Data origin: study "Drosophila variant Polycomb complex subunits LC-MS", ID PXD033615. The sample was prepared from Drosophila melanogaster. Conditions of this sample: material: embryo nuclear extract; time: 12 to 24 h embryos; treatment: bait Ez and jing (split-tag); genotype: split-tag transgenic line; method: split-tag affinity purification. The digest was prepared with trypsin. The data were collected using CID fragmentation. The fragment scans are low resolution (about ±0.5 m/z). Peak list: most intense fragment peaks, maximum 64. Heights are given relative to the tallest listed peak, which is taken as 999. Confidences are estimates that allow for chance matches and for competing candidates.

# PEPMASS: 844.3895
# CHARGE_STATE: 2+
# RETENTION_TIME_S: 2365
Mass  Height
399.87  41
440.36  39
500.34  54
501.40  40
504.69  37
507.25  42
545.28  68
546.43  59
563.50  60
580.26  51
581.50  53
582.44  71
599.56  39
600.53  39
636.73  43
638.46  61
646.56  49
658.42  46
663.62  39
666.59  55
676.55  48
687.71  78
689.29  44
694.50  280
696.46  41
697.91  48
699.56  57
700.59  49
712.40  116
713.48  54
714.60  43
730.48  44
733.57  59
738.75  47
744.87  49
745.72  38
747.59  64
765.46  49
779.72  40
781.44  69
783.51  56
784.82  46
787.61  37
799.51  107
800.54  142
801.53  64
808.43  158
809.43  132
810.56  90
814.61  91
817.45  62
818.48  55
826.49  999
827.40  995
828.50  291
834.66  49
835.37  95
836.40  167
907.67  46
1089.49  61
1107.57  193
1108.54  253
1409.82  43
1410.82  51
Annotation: 581.50 (y6), 781.44 (y8 +TV), 694.50 (b7), 808.43 (b8 +N), 1107.57 (b11 +VTV), 1089.49 (b11-18), 835.37 (precursor-18^2)
Match: M(+15.99)SGDLSSNVTVSVTSST
Confidence in the match: 0.65